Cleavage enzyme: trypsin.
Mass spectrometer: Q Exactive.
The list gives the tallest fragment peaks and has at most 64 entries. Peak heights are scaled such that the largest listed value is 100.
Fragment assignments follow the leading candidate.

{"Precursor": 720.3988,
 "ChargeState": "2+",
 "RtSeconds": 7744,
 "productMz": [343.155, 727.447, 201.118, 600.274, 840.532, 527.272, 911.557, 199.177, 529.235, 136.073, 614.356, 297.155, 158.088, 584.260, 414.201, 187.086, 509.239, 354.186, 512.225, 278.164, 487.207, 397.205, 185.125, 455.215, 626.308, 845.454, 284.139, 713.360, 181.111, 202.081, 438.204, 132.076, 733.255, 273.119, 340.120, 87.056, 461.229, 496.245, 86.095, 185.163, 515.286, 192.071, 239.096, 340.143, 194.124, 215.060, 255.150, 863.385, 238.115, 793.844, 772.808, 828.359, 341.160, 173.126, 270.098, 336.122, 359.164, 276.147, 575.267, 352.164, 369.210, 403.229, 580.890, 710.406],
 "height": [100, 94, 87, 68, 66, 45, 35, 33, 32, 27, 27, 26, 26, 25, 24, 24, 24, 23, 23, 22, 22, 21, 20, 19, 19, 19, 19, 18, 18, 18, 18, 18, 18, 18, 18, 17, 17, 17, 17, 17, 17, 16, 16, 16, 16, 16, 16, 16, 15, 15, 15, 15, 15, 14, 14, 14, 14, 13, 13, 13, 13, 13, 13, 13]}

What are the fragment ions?
y5 515.286 | y6 614.356 | y7 727.447 | y8 840.532 | y9 911.557 | b3 343.155 | b4 529.235 | b5 600.274 | b6 713.360 | y1-NH3 158.088 | y2-NH3 255.150 | y7-NH3 710.406 | a2 201.118 | immonium L/I 86.095

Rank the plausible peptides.
DINWALLVGSVPR, confident